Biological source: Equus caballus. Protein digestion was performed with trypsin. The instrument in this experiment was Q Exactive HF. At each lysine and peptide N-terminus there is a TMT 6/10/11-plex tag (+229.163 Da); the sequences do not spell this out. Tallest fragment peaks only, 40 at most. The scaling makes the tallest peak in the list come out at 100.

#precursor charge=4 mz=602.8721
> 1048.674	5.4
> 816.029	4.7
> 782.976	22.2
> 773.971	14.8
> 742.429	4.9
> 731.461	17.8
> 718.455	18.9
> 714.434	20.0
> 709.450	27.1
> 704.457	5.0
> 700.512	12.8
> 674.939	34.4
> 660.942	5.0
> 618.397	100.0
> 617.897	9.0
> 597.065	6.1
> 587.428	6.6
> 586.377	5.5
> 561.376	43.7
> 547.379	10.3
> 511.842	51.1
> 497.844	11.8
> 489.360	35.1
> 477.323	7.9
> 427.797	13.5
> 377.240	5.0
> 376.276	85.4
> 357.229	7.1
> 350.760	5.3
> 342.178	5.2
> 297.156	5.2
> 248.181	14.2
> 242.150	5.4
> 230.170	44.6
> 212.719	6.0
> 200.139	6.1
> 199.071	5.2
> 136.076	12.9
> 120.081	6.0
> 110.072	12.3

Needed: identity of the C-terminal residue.
Lysine, written K.

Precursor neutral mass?
2407.459 Da; that is (m/z − 1.00728) times 4.

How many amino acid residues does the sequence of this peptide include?
Length: 16 residues.

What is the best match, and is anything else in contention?
KLPGPAVNLSEIQNIK (very high, 99%)

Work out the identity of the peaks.
cleaved tag (230.17), int(IQ) (242.15), b2++ (350.76), y1 (376.28), b4++ (427.80), y2 (489.36), b6++ (511.84), b7++ (561.38), y3-NH3 (586.38), b1 (587.43), b8++ (618.40), b9++ (674.94), b2 (700.51), b10-H2O++ (709.45), y4-NH3 (714.43), b10++ (718.46), y4 (731.46), b11-H2O++ (773.97), b11++ (782.98)

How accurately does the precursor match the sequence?
The theoretical m/z is 602.8766, which gives an error of -7.4 ppm.